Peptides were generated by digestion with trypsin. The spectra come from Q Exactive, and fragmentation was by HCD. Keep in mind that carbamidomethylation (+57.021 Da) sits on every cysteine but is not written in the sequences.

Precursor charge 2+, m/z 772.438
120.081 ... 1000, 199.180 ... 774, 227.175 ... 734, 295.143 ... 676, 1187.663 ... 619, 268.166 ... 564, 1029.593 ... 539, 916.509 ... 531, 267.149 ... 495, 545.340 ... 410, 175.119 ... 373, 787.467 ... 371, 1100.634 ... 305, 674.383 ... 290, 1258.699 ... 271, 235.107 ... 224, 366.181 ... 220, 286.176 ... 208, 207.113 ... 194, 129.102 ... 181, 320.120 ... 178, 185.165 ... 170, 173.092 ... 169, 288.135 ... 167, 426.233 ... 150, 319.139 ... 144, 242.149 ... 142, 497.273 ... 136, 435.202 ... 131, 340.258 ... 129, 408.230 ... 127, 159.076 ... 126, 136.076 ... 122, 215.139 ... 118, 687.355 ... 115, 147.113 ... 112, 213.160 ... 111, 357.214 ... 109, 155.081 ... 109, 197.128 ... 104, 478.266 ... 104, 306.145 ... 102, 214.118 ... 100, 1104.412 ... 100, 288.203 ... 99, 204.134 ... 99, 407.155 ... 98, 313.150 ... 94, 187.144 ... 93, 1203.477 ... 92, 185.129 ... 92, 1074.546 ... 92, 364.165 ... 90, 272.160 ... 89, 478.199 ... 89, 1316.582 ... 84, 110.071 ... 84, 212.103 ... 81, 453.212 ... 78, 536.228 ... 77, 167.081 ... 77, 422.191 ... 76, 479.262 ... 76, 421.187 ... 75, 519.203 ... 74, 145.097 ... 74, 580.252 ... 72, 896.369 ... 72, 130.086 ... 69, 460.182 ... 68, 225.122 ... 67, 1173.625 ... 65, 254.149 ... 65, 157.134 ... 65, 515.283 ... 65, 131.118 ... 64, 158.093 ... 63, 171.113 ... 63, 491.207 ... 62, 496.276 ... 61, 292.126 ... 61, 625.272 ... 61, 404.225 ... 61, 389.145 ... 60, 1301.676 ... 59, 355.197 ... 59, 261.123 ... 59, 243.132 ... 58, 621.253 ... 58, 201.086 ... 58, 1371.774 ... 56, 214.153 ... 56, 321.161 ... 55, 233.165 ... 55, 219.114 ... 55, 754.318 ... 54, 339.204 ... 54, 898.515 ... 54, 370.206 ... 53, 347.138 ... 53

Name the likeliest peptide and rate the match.
ATLASALELEGTVLR, very high

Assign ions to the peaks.
y1 (175.119), y2 (288.203), y5 (545.340), y6 (674.383), y7 (787.467), y8 (916.509), y9 (1029.593), y10 (1100.634), y11 (1187.663), y12 (1258.699), y13 (1371.774), b2 (173.092), b3 (286.176), b4 (357.214), b6 (515.283), y1-NH3 (158.093), b2-H2O (155.081), b3-H2O (268.166), b4-H2O (339.204), b5-H2O (426.233), b6-H2O (497.273), a2 (145.097), int. LAS-H2O (254.149), int. LAS (272.160)

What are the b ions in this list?
b2, b3, b4 and b6.